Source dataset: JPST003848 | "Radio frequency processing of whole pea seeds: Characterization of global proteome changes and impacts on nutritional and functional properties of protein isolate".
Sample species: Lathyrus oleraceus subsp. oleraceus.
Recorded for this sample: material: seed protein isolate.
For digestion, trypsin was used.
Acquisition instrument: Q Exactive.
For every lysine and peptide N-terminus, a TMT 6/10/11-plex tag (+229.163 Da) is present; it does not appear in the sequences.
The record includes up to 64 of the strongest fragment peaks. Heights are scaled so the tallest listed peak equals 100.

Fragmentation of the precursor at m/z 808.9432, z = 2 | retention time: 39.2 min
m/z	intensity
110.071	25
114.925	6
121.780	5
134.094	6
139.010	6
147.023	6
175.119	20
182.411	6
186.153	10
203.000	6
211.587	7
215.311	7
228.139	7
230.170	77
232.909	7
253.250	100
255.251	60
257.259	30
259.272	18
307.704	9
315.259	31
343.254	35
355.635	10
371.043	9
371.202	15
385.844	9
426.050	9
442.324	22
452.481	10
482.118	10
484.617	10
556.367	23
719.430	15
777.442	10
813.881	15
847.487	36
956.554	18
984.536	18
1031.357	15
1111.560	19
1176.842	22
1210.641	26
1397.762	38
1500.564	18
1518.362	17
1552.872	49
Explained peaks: 175.12 -> y1 | 343.25 -> b1 | 442.32 -> b2 | 556.37 -> b3 | 719.43 -> b4 | 847.49 -> b5 | 1111.56 -> y9-64 | 1210.64 -> y10-64 | 315.26 -> a1 | 110.07 -> immonium H | 230.17 -> tag ion
Proposed peptide: LVNYQHLM[+15.9949]PTR
Posterior probability: 99%
Precursor neutral mass: 1615.872 Da; Residues the ladder does not order: H6-T10